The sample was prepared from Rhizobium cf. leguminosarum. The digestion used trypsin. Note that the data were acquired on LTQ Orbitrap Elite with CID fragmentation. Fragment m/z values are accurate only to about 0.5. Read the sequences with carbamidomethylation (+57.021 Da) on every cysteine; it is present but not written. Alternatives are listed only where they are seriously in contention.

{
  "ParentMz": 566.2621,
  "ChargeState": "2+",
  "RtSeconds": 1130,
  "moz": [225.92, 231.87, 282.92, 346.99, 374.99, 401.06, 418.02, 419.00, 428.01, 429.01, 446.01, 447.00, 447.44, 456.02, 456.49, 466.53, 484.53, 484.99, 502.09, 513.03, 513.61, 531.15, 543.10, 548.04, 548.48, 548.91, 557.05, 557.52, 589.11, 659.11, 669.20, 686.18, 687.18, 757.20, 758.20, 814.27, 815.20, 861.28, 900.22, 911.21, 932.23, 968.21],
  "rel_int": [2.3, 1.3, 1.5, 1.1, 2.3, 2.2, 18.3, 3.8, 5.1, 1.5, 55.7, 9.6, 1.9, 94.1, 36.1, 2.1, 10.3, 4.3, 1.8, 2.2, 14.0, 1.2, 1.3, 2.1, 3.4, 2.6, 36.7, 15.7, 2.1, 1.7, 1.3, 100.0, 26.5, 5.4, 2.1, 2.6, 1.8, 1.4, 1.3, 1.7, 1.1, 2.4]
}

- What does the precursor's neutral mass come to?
  Take the m/z, subtract 1.00728, multiply what remains by 2, and you get 1130.510 Da.

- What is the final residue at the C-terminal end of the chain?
  Residue: arginine (R).

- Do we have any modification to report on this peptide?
  No, nothing to report.

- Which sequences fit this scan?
  YGPGAPGNGEGR, probability 99%

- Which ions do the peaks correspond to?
  y7 = 686.18, y10++ = 456.02, b5 = 446.01, precursor-H2O++ = 557.05, y7 isotope = 687.18, y4 = 418.02, y11++ = 484.53, b5 isotope = 447.00, y8 = 757.20, b5-H2O = 428.01, y4 isotope = 419.00, y9 = 814.27, y11 = 968.21, b4 = 374.99, y4-NH3 = 401.06, y6 = 589.11, y8 isotope = 758.20, y9 isotope = 815.20, b5-H2O isotope = 429.01, b6 = 543.10, b10 = 900.22

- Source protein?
  Aldo/keto reductase (A4A59_25410, A0A154IEM4, Rhizobium leguminosarum), residues 229 to 240 (not unique: other genes encoding it, 20).

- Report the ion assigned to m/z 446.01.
  Assignment for m/z 446.01: b5, i.e. the first 5 residues (YGPGA), charge 1+.